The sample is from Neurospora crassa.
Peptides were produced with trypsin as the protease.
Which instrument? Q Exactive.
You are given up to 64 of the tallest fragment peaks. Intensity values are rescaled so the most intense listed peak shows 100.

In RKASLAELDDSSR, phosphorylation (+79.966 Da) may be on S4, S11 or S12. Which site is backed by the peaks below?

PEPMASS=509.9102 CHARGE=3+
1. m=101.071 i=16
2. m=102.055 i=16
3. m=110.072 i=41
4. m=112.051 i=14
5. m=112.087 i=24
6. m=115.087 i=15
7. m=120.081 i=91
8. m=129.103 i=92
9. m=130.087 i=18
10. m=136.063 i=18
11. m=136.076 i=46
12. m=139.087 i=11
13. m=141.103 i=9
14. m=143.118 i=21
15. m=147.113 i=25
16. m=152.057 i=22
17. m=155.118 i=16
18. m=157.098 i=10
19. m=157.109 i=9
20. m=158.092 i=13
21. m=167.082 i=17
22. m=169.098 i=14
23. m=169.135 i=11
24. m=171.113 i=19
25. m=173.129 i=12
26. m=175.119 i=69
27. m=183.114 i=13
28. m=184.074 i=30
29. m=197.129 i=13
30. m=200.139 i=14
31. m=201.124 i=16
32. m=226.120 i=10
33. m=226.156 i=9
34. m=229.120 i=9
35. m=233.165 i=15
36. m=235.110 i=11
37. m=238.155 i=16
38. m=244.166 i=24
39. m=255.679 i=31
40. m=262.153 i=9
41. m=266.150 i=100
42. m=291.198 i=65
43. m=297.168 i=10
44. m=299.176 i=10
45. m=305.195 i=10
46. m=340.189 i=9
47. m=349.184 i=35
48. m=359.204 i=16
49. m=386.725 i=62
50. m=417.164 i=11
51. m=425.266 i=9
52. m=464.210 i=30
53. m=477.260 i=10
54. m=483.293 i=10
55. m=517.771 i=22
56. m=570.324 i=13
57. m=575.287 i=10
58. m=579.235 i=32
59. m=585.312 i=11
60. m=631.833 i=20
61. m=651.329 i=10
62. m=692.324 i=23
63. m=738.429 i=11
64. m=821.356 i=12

Ion(s) y3 at 349.184, y4 at 464.210 and y5 at 579.235: match for S4, no match for S11. S4 accounts for y3 at 349.184, y4 at 464.210 and y5 at 579.235, which S12 cannot do. The peptide is RKAS[Phospho]LAELDDSSR; the site is S4.

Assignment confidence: confident
Labelled peaks:
  102.06 imm E
  112.09 imm R-NH3
  157.11 y1-H2O
  158.09 y1-NH3
  175.12 y1
  262.15 y2
  305.20 b6-H3PO4++
  349.18 y3
  425.27 b4-H3PO4
  464.21 y4
  477.26 parent-H3PO4+++
  579.24 y5
  692.32 y6
  738.43 b7-H3PO4
  821.36 y7